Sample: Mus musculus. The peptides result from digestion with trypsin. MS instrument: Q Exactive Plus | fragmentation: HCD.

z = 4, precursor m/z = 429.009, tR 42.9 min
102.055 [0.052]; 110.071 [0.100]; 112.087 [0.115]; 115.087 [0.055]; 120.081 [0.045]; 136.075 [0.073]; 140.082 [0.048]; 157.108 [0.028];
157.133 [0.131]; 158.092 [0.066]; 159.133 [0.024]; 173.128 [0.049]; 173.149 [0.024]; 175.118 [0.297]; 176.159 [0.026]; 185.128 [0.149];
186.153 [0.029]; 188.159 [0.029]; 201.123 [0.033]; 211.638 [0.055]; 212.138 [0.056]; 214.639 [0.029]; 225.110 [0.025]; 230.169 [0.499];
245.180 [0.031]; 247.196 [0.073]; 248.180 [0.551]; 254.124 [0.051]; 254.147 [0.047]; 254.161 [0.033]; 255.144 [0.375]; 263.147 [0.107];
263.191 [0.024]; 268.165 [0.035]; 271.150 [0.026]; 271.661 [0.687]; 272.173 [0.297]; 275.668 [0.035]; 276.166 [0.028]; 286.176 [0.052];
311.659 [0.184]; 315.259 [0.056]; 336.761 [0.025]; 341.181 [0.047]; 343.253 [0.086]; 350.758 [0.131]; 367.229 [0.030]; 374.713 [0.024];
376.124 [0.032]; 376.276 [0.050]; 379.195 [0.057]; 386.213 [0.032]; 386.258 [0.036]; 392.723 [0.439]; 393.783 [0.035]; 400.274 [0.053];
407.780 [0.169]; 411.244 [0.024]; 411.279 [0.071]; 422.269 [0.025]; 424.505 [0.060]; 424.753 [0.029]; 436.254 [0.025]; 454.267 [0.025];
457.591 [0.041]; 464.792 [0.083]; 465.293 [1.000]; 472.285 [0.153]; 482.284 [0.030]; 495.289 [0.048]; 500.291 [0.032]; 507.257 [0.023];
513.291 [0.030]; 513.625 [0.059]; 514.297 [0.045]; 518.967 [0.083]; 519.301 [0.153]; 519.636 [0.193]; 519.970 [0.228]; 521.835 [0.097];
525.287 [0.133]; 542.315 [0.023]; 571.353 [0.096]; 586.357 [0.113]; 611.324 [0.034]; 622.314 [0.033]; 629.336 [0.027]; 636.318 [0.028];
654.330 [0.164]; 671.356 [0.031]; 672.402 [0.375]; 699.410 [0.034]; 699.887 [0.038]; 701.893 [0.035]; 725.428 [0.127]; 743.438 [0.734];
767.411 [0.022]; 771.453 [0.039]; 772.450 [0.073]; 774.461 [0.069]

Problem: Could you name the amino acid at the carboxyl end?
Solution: It is arginine (R).

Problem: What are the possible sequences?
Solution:
- [TMT6plex]-LK[TMT6plex]NDIENRPR | secure

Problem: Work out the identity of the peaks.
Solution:
m/z 102.055: E immonium
m/z 112.087: R-NH3 immonium
m/z 157.108: y1-H2O
m/z 158.092: y1-NH3
m/z 175.118: y1
m/z 214.639: y3 2+
m/z 230.169: intact tag
m/z 254.161: y2-H2O
m/z 255.144: y2-NH3
m/z 263.147: y4-NH3 2+
m/z 271.150: NR internal
m/z 271.661: y4 2+
m/z 272.173: y2
m/z 315.259: a1
m/z 343.253: b1
m/z 350.758: b2 2+
m/z 392.723: y6 2+
m/z 407.780: b3 2+
m/z 411.244: y3-NH3
m/z 424.505: precursor-H2O 4+
m/z 424.753: precursor-NH3 4+
m/z 457.591: y9 3+
m/z 465.293: b4 2+
m/z 507.257: y8 2+
m/z 521.835: b5 2+
m/z 525.287: y4-NH3
m/z 542.315: y4
m/z 586.357: b6 2+
m/z 654.330: y5-NH3
m/z 671.356: y5
m/z 767.411: y6-NH3